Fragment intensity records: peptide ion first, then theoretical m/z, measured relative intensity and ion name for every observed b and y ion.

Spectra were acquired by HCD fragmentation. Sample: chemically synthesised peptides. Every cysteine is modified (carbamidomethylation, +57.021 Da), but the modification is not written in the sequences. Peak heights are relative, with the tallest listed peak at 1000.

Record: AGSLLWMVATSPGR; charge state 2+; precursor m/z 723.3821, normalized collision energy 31
175.119   333 <y1>, 216.098   141 <b3>, 329.193   407 <y3>, 442.266   18 <b5>, 517.273   461 <y5>, 588.310   249 <y6>, 628.345   32 <b6>, 659.353   21 <y12++>, 687.378   850 <y7>, 818.419   522 <y8>
1004.498   1000 <y9>, 1117.571   300 <b11>, 1117.582   300 <y10>

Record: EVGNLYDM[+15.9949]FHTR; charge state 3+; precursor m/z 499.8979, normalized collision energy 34
175.119   1000 <y1>, 207.116   76 <y3++>, 229.118   238 <b2>, 276.167   560 <y2>, 280.651   100 <y4++>, 354.168   186 <y5++>, 411.682   600 <y6++>, 413.226   684 <y3>, 493.213   478 <y7++>, 549.755   134 <y8++>
560.294   580 <y4>, 707.329   344 <y5>, 822.356   909 <y6>, 985.420   533 <y7>

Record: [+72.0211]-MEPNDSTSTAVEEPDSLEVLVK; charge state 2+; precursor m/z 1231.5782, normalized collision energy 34
147.113   375 <y1>, 246.181   168 <y2>, 359.265   313 <y3>, 458.334   210 <y4>, 587.376   212 <y5>, 787.492   215 <y7>, 999.572   1000 <y9>, 1128.615   421 <y10>, 1257.657   815 <y11>, 1356.726   502 <y12>
1427.763   454 <y13>, 1528.810   253 <y14>

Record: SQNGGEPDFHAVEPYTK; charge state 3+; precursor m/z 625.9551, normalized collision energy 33
147.113   220 <y1>, 216.098   804 <b2>, 248.160   382 <y2>, 330.141   85 <b3>, 387.162   16 <b4>, 411.224   77 <y3>, 472.745   146 <y8++>, 508.277   694 <y4>, 546.280   249 <y9++>, 603.793   66 <y10++>
637.319   156 <y5>, 652.320   1000 <y11++>, 716.841   22 <y12++>, 736.388   203 <y6>, 745.352   80 <y13++>, 773.862   248 <y14++>, 807.425   479 <y7>, 830.884   215 <y15++>, 944.484   264 <y8>, 1091.552   125 <y9>
1206.579   55 <y10>, 1303.632   436 <y11>, 1432.674   16 <y12>, 1489.696   15 <y13>

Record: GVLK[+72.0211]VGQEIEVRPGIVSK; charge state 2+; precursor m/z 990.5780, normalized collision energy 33
147.113   172 <y1>, 157.097   140 <b2>, 234.145   117 <y2>, 270.181   428 <b3>, 333.213   64 <y3>, 470.297   585 <b4>, 569.366   117 <b5>, 600.372   233 <y6>, 756.473   177 <y7>, 855.541   327 <y8>
984.584   214 <y9>, 1097.668   305 <y10>, 1226.710   264 <y11>, 1354.769   146 <y12>, 1411.790   1000 <y13>, 1510.859   405 <y14>

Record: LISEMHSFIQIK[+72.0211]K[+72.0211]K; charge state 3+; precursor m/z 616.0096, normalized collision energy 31
147.113   445 <y1>, 227.175   542 <b2>, 314.207   280 <b3>, 330.718   68 <y4++>, 347.229   269 <y2>, 443.250   95 <b4>, 547.345   361 <y3>, 574.291   69 <b5>, 593.800   37 <b10++>, 636.869   291 <y9++>
660.429   289 <y4>, 702.389   158 <y10++>, 711.349   104 <b6>, 750.400   87 <b12++>, 766.911   74 <y11++>, 788.488   247 <y5>, 810.427   1000 <y12++>, 866.969   214 <y13++>, 901.572   195 <y6>, 945.450   107 <b8>
1048.640   124 <y7>, 1058.534   28 <b9>, 1135.672   234 <y8>, 1186.593   10 <b10>, 1272.731   69 <y9>, 1403.771   26 <y10>